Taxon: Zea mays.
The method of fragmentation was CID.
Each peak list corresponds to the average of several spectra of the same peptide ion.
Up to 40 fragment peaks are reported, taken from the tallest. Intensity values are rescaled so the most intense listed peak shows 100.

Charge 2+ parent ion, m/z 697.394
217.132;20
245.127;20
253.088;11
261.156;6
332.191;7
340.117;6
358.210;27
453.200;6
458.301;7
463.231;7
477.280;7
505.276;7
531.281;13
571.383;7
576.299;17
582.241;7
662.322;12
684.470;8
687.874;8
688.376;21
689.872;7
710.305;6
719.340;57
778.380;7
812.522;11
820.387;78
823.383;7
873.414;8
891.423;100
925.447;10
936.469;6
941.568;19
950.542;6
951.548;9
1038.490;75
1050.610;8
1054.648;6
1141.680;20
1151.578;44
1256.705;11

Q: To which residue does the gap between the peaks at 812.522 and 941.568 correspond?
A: A gap of 129.046 fits glutamate (E), residue mass 129.043.

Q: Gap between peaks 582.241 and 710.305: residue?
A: Taking the difference yields 128.064, in agreement with glutamine (Q), residue mass 128.059.

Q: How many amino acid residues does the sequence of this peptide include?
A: It contains 12 residues.

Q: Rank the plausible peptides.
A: HDSIEQLLLLGR [firm]

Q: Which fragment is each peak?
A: 458.30 -> y(4) | 571.38 -> y(5) +L | 684.47 -> y(6) +L | 812.52 -> y(7) +Q | 941.57 -> y(8) +E | 1054.65 -> y(9) +I | 1141.68 -> y(10) +S | 1256.71 -> y(11) +D | 253.09 -> b(2) +HD | 340.12 -> b(3) +S | 453.20 -> b(4) +I | 582.24 -> b(5) +E | 710.31 -> b(6) +Q | 823.38 -> b(7) +L | 936.47 -> b(8) +L | 688.38 -> prec-18^2

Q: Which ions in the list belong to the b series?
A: b2, b3, b4, b5, b6, b7 and b8.

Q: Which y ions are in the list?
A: y4, y5, y6, y7, y8, y9, y10 and y11.

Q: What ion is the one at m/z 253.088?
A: The ion b(2) gives the peak at m/z 253.088; it corresponds to the first 2 residues (HD), charge 1+.